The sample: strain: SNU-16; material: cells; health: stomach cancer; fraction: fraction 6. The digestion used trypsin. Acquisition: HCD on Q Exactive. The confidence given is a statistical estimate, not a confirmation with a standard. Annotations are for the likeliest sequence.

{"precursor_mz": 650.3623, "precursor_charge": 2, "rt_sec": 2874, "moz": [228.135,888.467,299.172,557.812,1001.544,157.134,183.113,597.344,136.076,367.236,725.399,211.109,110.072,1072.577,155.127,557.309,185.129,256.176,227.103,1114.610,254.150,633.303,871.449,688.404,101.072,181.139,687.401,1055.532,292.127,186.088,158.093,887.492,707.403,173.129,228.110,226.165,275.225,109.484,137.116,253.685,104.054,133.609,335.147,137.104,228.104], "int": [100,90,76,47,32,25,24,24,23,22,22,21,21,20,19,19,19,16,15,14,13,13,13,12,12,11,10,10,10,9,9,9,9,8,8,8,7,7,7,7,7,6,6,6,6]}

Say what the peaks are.
y1 (155.127) | y2 (256.176) | y5 (597.344) | y6 (725.399) | y7 (888.467) | y8 (1001.544) | y9 (1072.577) | b2 (228.135) | b3 (299.172) | y1-H2O (137.116) | y6-H2O (707.403) | y7-NH3 (871.449) | b2-NH3 (211.109) | b5-H2O (557.309) | internal-AI-CO (157.134) | internal-NA-CO (158.093) | internal-AI (185.129) | internal-NA (186.088) | internal-YQ (292.127) | Imm-Q (101.072) | Imm-Y (136.076)

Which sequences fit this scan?
LNAIYQNNLTK[Label:13C(6)15N(2)] (very high)

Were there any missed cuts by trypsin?
No missed cleavages.

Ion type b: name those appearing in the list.
b2 and b3.